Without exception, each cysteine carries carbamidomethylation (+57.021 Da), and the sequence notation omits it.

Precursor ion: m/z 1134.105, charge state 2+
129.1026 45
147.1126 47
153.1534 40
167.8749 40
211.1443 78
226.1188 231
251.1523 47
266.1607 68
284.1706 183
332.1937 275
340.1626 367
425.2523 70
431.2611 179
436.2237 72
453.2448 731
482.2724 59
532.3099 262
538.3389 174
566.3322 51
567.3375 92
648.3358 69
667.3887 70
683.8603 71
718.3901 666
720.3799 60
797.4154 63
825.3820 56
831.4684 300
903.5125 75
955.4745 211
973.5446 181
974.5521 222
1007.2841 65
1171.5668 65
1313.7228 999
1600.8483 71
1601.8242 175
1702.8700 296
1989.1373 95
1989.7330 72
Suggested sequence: IPQNITSSNPEIAAIWTVGQK (almost certain)
Formula: C101H163N27O32
Explained intensity: 62%
Backbone bonds with an ion: 12 of 20
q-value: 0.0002
From protein: COP9 signalosome complex subunit 8 (LOC113493498, A0A7E5VG95)
Residues: 52-72
Taxon: Trichoplusia ni
Neutral mass: 2266.195 Da
Annotation:
m/z 129.1026: y1-H2O
m/z 147.1126: y1
m/z 211.1443: b2
m/z 226.1188: int. PQ
m/z 332.1937: y3
m/z 340.1626: int. PQN
m/z 425.2523: a4
m/z 431.2611: y4
m/z 436.2237: b4-NH3
m/z 453.2448: b4
m/z 532.3099: y5
m/z 538.3389: a5
m/z 566.3322: b5
m/z 667.3887: b6
m/z 718.3901: y6
m/z 831.4684: y7
m/z 955.4745: b9
m/z 973.5446: y9
m/z 974.5521: y9 M+1
m/z 1600.8483: y15

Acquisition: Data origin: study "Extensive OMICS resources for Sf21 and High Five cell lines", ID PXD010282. The study covers Spodoptera frugiperda and Trichoplusia ni. Conditions of this sample: strain: High Five; material: cells; extract: tryptic peptides, high pH reversed-phase prefractionated; method: MaxQuant Andromeda peak list, HCD FTMS. The proteins underwent trypsin digestion. Fragment peaks have been charge-reduced to 1+ wherever their charge could be determined.